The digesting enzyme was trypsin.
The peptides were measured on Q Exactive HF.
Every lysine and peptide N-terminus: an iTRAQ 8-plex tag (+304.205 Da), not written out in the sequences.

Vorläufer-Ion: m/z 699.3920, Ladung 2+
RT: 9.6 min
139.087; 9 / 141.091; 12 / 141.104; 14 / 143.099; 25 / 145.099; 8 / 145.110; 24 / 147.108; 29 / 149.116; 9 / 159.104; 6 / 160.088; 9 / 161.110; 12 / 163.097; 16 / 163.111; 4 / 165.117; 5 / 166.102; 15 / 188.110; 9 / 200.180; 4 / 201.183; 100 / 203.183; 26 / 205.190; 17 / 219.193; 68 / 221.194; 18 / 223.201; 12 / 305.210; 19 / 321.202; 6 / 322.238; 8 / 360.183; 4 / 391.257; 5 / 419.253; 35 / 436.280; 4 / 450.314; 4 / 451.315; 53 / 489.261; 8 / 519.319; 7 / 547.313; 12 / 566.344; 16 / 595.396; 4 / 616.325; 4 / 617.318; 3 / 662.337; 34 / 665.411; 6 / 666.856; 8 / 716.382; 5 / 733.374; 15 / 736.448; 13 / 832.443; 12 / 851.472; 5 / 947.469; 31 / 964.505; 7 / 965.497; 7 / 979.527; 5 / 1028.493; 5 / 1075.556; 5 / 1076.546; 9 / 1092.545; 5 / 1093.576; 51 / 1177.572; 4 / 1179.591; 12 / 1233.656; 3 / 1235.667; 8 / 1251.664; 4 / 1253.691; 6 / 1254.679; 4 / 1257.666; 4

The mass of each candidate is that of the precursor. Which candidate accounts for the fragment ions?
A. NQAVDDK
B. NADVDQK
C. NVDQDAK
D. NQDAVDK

The answer is NQDAVDK, option D.

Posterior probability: 99%
Labelled peaks: 451.315: y1 | 566.344: y2 | 665.411: y3 | 736.448: y4 | 851.472: y5 | 979.527: y6 | 419.253: b1 | 547.313: b2 | 662.337: b3 | 733.374: b4 | 832.443: b5 | 947.469: b6 | 391.257: a1 | 519.319: a2 | 305.210: whole tag